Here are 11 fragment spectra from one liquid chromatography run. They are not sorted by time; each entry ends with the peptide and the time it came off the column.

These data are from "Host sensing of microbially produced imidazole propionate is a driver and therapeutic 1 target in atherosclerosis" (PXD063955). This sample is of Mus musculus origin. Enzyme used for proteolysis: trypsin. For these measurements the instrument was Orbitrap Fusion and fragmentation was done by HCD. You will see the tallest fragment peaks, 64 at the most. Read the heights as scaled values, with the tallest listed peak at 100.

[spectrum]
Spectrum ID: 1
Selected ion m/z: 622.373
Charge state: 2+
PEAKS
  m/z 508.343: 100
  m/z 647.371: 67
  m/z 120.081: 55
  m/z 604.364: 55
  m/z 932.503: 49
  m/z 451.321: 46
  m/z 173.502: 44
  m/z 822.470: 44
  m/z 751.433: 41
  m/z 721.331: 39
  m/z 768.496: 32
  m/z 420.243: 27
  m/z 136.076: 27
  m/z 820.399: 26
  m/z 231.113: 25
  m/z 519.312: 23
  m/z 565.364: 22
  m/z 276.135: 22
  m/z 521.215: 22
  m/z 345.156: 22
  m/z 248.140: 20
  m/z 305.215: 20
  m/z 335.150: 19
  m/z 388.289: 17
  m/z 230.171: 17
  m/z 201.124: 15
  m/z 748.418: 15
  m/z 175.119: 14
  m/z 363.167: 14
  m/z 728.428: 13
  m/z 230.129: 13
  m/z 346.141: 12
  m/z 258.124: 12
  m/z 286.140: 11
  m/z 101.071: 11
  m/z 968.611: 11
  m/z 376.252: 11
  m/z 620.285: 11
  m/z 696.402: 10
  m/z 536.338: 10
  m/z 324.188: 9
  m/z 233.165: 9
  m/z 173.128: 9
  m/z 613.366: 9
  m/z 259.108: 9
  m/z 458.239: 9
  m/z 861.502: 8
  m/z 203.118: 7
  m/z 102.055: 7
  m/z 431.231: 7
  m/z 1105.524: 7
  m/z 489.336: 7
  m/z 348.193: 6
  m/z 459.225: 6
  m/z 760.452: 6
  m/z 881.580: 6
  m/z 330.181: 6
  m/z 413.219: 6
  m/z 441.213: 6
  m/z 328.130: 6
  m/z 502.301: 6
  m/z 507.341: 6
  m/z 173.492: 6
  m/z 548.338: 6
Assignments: 451.321 (y(1)+ +K[TMTpro]); 508.343 (y(2)+ +G); 768.496 (y(4)+ +FL); 881.580 (y(5)+ +L); 968.611 (y(6)+ +S); 276.135 (b(2)+ +QF); 363.167 (b(3)+ +S); 258.124 (b(2)-H2O+); 259.108 (b(2)-NH3+); 345.156 (b(3)-H2O+); 346.141 (b(3)-NH3+); 458.239 (b(4)-H2O+); 459.225 (b(4)-NH3+); 101.071 (a(1)+); 248.140 (a(2)+); 613.366 (precursor-H2O++); 330.181 (int FSL-H2O); 348.193 (int FSL); 120.081 (imm(F)); 305.215 (cleaved tag)
Possible sequences:
* QFSLFLGK[TMTpro] | 0.99
tR = 182.2 min

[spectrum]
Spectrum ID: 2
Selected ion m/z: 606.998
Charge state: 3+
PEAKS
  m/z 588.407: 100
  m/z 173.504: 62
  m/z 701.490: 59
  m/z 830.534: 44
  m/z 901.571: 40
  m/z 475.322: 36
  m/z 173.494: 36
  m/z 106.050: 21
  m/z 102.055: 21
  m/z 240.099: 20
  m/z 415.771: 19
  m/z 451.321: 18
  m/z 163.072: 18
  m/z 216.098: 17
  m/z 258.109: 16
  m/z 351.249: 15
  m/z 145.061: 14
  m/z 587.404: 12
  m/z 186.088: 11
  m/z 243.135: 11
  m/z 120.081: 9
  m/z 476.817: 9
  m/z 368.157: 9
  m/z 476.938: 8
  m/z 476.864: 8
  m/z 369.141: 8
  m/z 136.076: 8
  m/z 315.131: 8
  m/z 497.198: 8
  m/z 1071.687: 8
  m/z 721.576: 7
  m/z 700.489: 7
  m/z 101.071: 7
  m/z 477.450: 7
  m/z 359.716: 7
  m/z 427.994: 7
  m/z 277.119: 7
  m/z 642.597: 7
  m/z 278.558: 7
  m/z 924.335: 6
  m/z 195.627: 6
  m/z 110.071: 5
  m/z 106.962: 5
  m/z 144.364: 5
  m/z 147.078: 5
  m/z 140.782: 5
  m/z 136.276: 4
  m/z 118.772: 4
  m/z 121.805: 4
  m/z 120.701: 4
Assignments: 106.050 (y(1)+ +S); 163.072 (y(2)+ +G); 475.322 (b(2)+ +[TMTpro]-GL); 588.407 (b(3)+ +L); 701.490 (b(4)+ +L); 830.534 (b(5)+ +E); 901.571 (b(6)+ +A); 1071.687 (b(8)+ +LG); 145.061 (y(2)-H2O+); 216.098 (y(3)-H2O+); 186.088 (int GQ); 240.099 (int QE-H2O); 243.135 (int LE); 258.109 (int QE); 315.131 (int GQE); 101.071 (imm(Q)); 102.055 (imm(E))
Possible sequences:
* [TMTpro]-GLLLEALGQEQEAGS | 0.99
tR = 288.9 min

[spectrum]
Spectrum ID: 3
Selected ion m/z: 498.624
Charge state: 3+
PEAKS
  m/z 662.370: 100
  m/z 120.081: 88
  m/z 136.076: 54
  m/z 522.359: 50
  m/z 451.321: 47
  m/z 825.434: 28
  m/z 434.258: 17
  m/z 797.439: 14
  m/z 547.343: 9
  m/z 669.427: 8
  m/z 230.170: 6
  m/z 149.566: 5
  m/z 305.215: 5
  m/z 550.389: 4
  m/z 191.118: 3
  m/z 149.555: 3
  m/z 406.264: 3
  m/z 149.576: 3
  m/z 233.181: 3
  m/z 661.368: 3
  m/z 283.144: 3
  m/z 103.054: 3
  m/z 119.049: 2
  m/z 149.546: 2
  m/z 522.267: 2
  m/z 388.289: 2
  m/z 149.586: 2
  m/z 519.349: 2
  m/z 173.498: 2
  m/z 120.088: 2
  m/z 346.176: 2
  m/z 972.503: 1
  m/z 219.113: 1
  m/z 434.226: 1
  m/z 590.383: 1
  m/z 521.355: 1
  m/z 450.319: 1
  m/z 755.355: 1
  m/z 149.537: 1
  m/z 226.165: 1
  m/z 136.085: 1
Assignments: 451.321 (y(1)+ +K[TMTpro]); 226.165 (y(1)++); 522.359 (y(2)+ +A); 669.427 (y(3)+ +F); 434.258 (b(1)+ +[TMTpro]-E); 547.343 (b(2)+ +L); 662.370 (b(3)+ +N[Deamidated]); 825.434 (b(4)+ +Y); 972.503 (b(5)+ +F); 406.264 (a(1)+); 519.349 (a(2)+); 797.439 (a(4)+); 191.118 (int FA-CO); 219.113 (int FA); 120.081 (imm(F)); 136.076 (imm(Y)); 305.215 (cleaved tag)
Possible sequences:
* [TMTpro]-ELN[Deamidated]YFAK[TMTpro] | 0.90
tR = 148.5 min

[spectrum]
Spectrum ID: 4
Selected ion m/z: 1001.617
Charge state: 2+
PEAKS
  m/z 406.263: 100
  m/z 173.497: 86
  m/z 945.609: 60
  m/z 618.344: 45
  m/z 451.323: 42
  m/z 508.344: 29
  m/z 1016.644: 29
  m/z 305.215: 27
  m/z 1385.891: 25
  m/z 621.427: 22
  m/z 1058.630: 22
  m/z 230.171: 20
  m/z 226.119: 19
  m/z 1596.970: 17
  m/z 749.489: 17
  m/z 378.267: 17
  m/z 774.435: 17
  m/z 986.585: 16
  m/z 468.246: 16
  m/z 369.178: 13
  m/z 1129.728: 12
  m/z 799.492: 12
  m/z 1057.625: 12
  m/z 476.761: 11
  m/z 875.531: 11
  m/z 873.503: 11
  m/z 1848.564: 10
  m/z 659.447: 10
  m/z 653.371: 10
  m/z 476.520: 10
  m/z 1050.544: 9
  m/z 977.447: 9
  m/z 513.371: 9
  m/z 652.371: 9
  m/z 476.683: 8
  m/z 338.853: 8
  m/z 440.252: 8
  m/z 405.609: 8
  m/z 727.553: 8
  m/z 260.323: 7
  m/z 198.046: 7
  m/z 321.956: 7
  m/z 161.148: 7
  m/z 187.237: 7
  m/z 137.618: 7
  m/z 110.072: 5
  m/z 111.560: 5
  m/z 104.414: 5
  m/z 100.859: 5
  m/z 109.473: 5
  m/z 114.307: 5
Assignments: 451.323 (y(1)+ +K[TMTpro]); 508.344 (y(2)+ +G); 621.427 (y(3)+ +L); 749.489 (y(4)+ +Q); 945.609 (y(6)+ +PV); 1016.644 (y(7)+ +A); 1129.728 (y(8)+ +L); 1596.970 (y(13)+); 406.263 (b(1)+ +[TMTpro]-T); 618.344 (b(3)+ +PN[Deamidated]); 774.435 (b(5)+ +GV); 873.503 (b(6)+ +V); 986.585 (b(7)+ +L); 1057.625 (b(8)+ +A); 378.267 (a(1)+); 369.178 (int PN[Deamidated]GV); 468.246 (int PN[Deamidated]GVV); 305.215 (cleaved tag)
Possible sequences:
* [TMTpro]-TPN[Deamidated]GVVLAPVQLGK[TMTpro] | 0.98
tR = 210.4 min

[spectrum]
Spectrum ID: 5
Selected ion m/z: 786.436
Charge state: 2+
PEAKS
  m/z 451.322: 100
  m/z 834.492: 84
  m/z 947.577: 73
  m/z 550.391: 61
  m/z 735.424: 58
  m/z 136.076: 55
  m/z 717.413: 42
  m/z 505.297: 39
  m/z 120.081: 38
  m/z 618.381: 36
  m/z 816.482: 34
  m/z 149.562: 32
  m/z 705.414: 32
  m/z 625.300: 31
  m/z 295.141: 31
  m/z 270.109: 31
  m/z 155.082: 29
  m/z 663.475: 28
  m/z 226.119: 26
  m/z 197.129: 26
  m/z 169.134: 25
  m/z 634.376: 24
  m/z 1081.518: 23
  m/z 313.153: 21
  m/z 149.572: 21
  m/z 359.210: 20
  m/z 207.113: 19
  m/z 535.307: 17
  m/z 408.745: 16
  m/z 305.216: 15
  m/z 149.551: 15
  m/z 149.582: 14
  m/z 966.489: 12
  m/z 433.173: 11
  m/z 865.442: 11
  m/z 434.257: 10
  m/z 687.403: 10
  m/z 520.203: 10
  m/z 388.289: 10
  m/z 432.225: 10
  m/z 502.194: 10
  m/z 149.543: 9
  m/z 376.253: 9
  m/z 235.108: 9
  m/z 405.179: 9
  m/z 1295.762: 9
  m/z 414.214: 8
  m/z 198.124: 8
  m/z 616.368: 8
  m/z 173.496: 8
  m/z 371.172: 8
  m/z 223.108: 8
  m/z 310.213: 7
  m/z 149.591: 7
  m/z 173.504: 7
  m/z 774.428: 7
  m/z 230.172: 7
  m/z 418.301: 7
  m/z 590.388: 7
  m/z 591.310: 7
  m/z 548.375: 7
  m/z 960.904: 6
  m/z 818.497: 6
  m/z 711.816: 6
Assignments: 313.153 (y(2)+ +FF); 625.300 (y(6)+); 434.257 (b(1)+ +[TMTpro]-E); 535.307 (b(2)+ +T); 634.376 (b(3)+ +V); 735.424 (b(4)+ +T); 834.492 (b(5)+ +V); 947.577 (b(6)+ +L); 616.368 (b(3)-H2O+); 717.413 (b(4)-H2O+); 816.482 (b(5)-H2O+); 226.119 (int PGA); 310.213 (int VLP); 120.081 (imm(F)); 305.216 (cleaved tag)
Possible sequences:
* [TMTpro]-ETVTVLPGASFF | 0.99
tR = 314.2 min

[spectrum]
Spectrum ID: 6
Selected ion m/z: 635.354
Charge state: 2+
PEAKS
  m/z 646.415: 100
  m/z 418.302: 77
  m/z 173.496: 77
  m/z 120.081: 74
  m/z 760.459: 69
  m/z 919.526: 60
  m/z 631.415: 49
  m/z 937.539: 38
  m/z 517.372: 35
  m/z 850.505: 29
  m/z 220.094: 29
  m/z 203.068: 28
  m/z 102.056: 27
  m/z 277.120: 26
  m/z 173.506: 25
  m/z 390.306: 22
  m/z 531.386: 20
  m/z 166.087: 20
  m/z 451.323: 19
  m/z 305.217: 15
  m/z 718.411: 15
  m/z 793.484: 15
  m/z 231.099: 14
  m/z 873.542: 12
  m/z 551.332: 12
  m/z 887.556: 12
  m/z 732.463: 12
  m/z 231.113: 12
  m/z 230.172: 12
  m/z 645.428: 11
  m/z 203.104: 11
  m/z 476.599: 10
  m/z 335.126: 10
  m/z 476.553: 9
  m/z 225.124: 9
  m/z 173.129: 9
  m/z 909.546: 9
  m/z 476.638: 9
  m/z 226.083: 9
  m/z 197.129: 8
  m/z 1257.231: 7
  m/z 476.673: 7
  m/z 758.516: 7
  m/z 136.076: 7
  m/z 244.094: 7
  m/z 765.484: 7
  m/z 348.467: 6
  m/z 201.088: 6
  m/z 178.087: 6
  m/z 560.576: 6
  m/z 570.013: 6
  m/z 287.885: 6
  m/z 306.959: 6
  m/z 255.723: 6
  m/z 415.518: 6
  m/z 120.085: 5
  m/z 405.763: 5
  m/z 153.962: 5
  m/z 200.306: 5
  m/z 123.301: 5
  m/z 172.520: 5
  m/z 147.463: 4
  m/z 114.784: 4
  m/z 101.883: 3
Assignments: 220.094 (y(2)+ +SN); 418.302 (b(1)+ +[TMTpro]-L); 531.386 (b(2)+ +L); 646.415 (b(3)+ +D); 793.484 (b(4)+ +F); 850.505 (b(5)+ +G); 937.539 (b(6)+ +S); 203.068 (y(2)-NH3+); 919.526 (b(6)-H2O+); 390.306 (a(1)+); 765.484 (a(4)+); 909.546 (a(6)+); 120.081 (imm(F)); 305.217 (cleaved tag)
Possible sequences:
* [TMTpro]-LLDFGSLSN | 0.99
tR = 286.9 min

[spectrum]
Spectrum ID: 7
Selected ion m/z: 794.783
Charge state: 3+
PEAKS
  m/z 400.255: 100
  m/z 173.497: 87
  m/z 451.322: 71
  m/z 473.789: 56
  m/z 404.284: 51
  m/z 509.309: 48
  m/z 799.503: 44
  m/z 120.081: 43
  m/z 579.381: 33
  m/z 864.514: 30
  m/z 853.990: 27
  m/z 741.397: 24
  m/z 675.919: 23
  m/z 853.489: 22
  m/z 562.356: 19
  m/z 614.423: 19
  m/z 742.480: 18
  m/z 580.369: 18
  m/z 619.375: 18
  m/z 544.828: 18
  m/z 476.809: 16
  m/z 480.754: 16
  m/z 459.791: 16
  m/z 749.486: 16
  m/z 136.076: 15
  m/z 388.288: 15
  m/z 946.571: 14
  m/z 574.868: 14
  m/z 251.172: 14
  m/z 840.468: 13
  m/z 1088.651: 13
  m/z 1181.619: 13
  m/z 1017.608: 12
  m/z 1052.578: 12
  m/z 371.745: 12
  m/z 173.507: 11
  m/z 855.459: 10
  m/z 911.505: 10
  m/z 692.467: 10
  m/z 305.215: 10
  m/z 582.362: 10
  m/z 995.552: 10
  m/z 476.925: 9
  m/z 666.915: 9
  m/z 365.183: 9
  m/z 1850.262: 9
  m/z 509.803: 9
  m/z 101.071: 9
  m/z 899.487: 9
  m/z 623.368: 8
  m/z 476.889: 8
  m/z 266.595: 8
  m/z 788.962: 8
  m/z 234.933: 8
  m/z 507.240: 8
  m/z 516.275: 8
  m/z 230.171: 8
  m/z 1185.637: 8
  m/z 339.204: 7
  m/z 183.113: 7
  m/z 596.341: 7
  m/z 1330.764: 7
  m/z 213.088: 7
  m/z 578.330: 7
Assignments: 451.322 (y(1)+ +K[TMTpro]); 579.381 (y(2)+ +Q); 692.467 (y(3)+ +I); 749.486 (y(4)+ +G); 864.514 (y(5)+ +N[Deamidated]); 995.552 (y(6)+ +M); 1052.578 (y(7)+ +G); 1181.619 (y(8)+ +E); 404.284 (b(1)+ +[TMTpro]-V); 614.423 (b(3)+ +PL); 742.480 (b(4)+ +Q); 799.503 (b(5)+ +G); 946.571 (b(6)+ +F); 1017.608 (b(7)+ +A); 1088.651 (b(8)+ +A); 1330.764 (b(10)+ +LE); 562.356 (y(2)-NH3+); 339.204 (int PLQ); 101.071 (imm(Q)); 120.081 (imm(F)); 305.215 (cleaved tag)
Possible sequences:
* [TMTpro]-VPLQGFAALEGMN[Deamidated]GIQK[TMTpro] | 0.99
tR = 282.6 min

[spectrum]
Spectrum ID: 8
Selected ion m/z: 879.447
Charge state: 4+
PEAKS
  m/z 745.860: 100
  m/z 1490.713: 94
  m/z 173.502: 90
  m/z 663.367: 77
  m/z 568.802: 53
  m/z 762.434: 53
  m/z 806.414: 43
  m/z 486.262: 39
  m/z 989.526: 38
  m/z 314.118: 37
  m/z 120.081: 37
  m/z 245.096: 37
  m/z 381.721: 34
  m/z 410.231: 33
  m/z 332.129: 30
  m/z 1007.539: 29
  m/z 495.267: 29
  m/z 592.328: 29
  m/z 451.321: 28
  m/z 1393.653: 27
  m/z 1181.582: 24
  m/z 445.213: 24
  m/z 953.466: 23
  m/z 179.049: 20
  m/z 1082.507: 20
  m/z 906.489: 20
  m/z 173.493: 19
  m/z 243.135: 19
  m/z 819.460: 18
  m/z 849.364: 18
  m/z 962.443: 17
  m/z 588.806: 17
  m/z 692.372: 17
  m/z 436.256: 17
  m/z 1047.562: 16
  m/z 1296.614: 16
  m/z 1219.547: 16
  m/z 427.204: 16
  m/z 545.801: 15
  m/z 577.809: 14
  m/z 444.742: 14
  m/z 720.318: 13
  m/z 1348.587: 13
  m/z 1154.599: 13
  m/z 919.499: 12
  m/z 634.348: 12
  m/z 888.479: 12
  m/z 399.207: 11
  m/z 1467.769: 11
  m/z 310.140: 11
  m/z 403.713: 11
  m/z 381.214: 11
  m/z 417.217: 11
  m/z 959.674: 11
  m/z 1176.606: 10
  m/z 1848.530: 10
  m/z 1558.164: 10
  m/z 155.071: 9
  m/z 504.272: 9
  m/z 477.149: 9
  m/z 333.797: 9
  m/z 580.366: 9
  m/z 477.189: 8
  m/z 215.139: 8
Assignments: 179.049 (y(1)+ +C[Carbamidomethyl]); 953.466 (y(7)+); 1082.507 (y(8)+ +E); 1181.582 (y(9)+ +V); 1296.614 (y(10)+ +D); 1393.653 (y(11)+ +P); 1490.713 (y(12)+ +P); 745.860 (y(12)++); 592.328 (b(3)+ +[TMTpro]-GTE); 663.367 (b(4)+ +A); 762.434 (b(5)+ +V); 819.460 (b(6)+ +G); 906.489 (b(7)+ +S); 1007.539 (b(8)+ +T); 1154.599 (b(9)+ +F); 1467.769 (b(12)+ +LEA); 888.479 (b(7)-H2O+); 989.526 (b(8)-H2O+); 215.139 (int LE-CO); 243.135 (int LE); 245.096 (int PM[Oxidation]); 310.140 (int PPD); 314.118 (int PM[Oxidation]S-H2O); 332.129 (int PM[Oxidation]S); 445.213 (int IPM[Oxidation]S); 120.081 (imm(F))
Possible sequences:
* [TMTpro]-GTEAVGSTFLEAIPM[Oxidation]SLPPDVEFNRPFLC[Carbamidomethyl] | 0.95
tR = 341.9 min

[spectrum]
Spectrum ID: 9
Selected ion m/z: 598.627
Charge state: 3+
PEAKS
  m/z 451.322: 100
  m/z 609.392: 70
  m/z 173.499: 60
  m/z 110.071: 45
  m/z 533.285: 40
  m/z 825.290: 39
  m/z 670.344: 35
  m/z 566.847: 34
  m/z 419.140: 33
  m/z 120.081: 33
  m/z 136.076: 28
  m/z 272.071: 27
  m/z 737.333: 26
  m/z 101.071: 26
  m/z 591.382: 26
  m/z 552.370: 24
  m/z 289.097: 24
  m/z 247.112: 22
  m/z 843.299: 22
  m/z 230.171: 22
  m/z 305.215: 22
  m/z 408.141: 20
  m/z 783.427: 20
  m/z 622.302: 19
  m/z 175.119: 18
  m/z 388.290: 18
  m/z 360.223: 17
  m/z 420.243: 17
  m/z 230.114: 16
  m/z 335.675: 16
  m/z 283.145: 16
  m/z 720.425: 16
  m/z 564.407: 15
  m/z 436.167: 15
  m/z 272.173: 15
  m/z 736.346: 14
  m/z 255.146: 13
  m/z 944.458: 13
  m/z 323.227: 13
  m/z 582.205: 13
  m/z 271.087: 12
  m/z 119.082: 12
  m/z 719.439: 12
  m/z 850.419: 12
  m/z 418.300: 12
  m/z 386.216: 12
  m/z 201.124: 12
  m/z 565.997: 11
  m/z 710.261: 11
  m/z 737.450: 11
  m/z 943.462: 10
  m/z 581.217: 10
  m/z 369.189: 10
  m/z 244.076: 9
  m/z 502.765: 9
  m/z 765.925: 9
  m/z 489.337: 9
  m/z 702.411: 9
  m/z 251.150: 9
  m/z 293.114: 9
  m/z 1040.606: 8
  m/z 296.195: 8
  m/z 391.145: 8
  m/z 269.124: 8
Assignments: 451.322 (y(1)+ +K[TMTpro]); 552.370 (y(2)+ +T); 609.392 (y(3)+ +G); 737.450 (y(4)+ +Q); 289.097 (b(2)+ +QC[Carbamidomethyl]); 436.167 (b(3)+ +F); 843.299 (b(6)+ +YED); 591.382 (y(3)-H2O+); 296.195 (y(3)-H2O++); 719.439 (y(4)-H2O+); 720.425 (y(4)-NH3+); 360.223 (y(4)-H2O++); 271.087 (b(2)-H2O+); 272.071 (b(2)-NH3+); 419.140 (b(3)-NH3+); 581.217 (b(4)-H2O+); 582.205 (b(4)-NH3+); 710.261 (b(5)-H2O+); 825.290 (b(6)-H2O+); 101.071 (a(1)+); 230.114 (int TQ); 293.114 (int YE); 408.141 (int YED); 120.081 (imm(F)); 136.076 (imm(Y)); 305.215 (cleaved tag)
Possible sequences:
* QC[Carbamidomethyl]FYEDITQGTK[TMTpro] | 0.99
tR = 108.4 min

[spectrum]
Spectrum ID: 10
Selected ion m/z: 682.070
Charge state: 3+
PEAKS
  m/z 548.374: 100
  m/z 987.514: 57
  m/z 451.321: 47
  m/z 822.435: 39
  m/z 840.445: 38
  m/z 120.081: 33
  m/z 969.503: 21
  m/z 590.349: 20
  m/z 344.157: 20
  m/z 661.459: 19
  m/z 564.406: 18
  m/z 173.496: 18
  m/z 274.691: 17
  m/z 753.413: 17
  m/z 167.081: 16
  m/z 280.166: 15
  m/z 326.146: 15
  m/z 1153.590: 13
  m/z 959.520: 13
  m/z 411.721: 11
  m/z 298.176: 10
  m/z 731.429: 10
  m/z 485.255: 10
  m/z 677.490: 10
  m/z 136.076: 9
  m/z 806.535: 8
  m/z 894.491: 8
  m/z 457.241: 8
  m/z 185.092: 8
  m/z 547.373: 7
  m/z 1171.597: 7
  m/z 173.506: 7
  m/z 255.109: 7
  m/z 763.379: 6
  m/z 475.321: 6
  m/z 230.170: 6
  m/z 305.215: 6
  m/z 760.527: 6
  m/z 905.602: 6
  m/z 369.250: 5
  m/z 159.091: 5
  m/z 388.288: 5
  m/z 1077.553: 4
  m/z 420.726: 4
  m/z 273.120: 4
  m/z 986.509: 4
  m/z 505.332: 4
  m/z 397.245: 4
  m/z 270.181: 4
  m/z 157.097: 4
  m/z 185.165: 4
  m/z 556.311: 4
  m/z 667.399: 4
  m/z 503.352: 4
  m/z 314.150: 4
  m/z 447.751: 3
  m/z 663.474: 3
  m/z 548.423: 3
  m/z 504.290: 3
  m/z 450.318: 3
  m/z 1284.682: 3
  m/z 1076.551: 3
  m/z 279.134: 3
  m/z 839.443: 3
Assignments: 451.321 (y(1)+ +K[TMTpro]); 548.374 (y(2)+ +P); 274.691 (y(2)++); 661.459 (y(3)+ +L); 760.527 (y(4)+ +V); 475.321 (b(2)+ +[TMTpro]-GI); 590.349 (b(3)+ +D); 753.413 (b(4)+ +Y); 840.445 (b(5)+ +S); 987.514 (b(6)+ +F); 1171.597 (b(8)+ +PS); 1284.682 (b(9)+ +L); 822.435 (b(5)-H2O+); 969.503 (b(6)-H2O+); 1153.590 (b(8)-H2O+); 959.520 (a(6)+); 157.097 (int PS-CO); 167.081 (int PS-H2O); 185.092 (int PS); 280.166 (int PSL-H2O); 298.176 (int PSL); 397.245 (int PSLV); 120.081 (imm(F)); 136.076 (imm(Y)); 305.215 (cleaved tag)
Possible sequences:
* [TMTpro]-GIDYSFPSLVLPK[TMTpro] | 0.99
tR = 284.7 min

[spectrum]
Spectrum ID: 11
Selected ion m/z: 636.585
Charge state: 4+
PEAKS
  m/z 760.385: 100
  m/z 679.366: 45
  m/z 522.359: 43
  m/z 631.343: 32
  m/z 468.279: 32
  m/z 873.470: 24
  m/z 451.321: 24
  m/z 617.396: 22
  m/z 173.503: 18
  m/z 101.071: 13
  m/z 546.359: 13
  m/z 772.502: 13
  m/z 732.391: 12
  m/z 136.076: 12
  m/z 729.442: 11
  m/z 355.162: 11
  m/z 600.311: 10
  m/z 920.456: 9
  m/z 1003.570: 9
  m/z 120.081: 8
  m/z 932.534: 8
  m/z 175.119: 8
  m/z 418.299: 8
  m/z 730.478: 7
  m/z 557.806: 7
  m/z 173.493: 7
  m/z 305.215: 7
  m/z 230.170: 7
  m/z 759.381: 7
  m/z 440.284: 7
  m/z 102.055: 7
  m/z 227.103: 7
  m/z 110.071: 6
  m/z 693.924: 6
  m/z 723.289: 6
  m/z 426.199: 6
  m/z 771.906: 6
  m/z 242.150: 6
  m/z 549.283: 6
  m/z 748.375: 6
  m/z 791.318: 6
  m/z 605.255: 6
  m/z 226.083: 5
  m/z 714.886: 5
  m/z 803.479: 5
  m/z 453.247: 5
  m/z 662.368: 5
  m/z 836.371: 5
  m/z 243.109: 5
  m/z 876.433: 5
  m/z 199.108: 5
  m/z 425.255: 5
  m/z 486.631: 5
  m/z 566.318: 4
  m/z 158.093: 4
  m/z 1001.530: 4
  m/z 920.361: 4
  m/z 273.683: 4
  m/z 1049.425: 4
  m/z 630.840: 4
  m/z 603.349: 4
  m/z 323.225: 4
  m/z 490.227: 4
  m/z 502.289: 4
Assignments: 451.321 (y(1)+ +K[TMTpro]); 522.359 (y(2)+ +A); 772.502 (y(4)+ +HL); 932.534 (y(5)+ +C[Carbamidomethyl]); 1003.570 (y(6)+ +A); 502.289 (y(6)++); 566.318 (y(7)++ +Q); 630.840 (y(8)++ +E); 679.366 (y(9)++ +P); 453.247 (y(9)+++); 714.886 (y(10)++ +A); 771.906 (y(11)++ +N); 468.279 (b(1)+ +[TMTpro]-Y); 631.343 (b(2)+ +Y); 760.385 (b(3)+ +E); 873.470 (b(4)+ +I); 1001.530 (b(5)+ +Q); 557.806 (y(7)-NH3++); 440.284 (a(1)+); 603.349 (a(2)+); 732.391 (a(3)+); 199.108 (int PE-CO); 227.103 (int PE); 242.150 (int IQ); 243.109 (int QN); 355.162 (int PEQ); 426.199 (int APEQ); 723.289 (int PEQAC[Carbamidomethyl]H); 101.071 (imm(Q)); 102.055 (imm(E)); 110.071 (imm(H)); 136.076 (imm(Y)); 305.215 (cleaved tag)
Possible sequences:
* [TMTpro]-YYEIQNAPEQAC[Carbamidomethyl]HLAK[TMTpro] | 0.99
tR = 115.7 min